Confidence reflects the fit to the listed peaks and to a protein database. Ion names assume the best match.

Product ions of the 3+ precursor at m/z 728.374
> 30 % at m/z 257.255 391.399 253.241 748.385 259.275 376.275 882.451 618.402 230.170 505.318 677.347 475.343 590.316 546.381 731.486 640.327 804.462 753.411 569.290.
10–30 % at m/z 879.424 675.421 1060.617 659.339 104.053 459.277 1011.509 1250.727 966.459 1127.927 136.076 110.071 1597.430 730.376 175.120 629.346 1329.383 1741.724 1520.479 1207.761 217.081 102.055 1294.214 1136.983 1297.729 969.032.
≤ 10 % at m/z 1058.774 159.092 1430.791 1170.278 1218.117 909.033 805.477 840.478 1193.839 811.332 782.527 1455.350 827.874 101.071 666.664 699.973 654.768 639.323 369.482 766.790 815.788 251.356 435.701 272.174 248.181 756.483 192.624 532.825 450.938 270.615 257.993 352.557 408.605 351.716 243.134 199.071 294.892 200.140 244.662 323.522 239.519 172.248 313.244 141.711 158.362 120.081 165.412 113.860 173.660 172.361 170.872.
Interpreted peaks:
376.28 → y1
475.34 → y2
546.38 → y3
675.42 → y4
804.46 → y5
459.28 → b3
590.32 → b4
677.35 → b5
748.39 → b6
879.42 → b7
966.46 → b8
659.34 → b5-H2O
730.38 → b6-H2O
102.06 → imm(E)
104.05 → imm(M)
230.17 → cleaved tag
Peptide call: (+229.16)-SAAMSAMSEGNLEEAVK(+229.16)
Match probability: 99%
Also possible: n/a
Modifications: a TMT 6/10/11-plex tag on the N-terminus and a TMT 6/10/11-plex tag on K17; Calculated mass: 2182.1016 Da; Intensity explained: 31%; Measured neutral mass: 2182.100 Da; Order not fixed by the main ion series: S1-A3, E9-L12

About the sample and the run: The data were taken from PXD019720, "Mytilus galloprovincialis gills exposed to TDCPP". Biological source: Mytilus galloprovincialis. Sample details: run type: fraction series; material: gills; mixed conditions: control, solvent control (acetone) and TDCPP 10 µg/L at 7 and 28 days; extract: high pH reversed-phase peptide fraction; fraction: fraction 4. The peptides come from proteins digested with trypsin. Which instrument? LTQ Orbitrap Elite.